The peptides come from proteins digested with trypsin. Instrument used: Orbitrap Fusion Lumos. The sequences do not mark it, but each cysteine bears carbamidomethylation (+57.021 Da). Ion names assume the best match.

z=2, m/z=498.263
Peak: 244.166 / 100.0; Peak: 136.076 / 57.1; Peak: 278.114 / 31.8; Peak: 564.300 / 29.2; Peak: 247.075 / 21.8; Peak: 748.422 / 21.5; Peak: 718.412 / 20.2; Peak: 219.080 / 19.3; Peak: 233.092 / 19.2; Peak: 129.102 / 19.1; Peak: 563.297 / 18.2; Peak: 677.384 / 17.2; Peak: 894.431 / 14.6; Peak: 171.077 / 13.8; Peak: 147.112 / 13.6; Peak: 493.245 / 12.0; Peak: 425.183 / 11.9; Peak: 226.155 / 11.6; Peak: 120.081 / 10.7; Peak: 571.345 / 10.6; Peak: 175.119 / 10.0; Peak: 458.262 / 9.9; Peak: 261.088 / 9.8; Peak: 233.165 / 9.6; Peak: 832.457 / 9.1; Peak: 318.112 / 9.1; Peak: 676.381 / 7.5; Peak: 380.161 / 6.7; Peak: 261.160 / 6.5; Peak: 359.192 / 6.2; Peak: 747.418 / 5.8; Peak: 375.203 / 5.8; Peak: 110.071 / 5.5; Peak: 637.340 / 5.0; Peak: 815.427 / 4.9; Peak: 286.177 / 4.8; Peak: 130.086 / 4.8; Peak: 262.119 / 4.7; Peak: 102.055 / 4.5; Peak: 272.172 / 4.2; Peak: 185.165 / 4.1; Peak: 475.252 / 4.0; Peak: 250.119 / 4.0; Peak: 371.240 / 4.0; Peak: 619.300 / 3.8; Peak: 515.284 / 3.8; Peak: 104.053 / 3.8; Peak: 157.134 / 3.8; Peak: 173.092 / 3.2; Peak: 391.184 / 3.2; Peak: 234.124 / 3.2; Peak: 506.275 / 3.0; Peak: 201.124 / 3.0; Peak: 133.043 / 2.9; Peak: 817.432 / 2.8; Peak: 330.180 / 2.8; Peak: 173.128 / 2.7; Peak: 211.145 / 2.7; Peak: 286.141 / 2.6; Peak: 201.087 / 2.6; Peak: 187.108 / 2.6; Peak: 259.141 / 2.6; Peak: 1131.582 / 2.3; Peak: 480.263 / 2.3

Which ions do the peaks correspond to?
y1 147.112, y2 244.166, y3 359.192, y4 458.262, y5 571.345, y5 2+ 286.177, y6 718.412, y7 832.457, b2 278.114, b3 425.183, b5 637.340, y1-H2O 129.102, y1-NH3 130.086, y2-H2O 226.155, y7-NH3 815.427, b2-NH3 261.088, a2 250.119, int. FI-CO 233.165, int. NF-CO 234.124, int. FI 261.160, int. NF 262.119, int. NFI 375.203, int. FIVD 475.252, immonium F 120.081, immonium Y 136.076

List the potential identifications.
YNFIVDPK
Estimated confidence: 0.99
Close rivals: n/a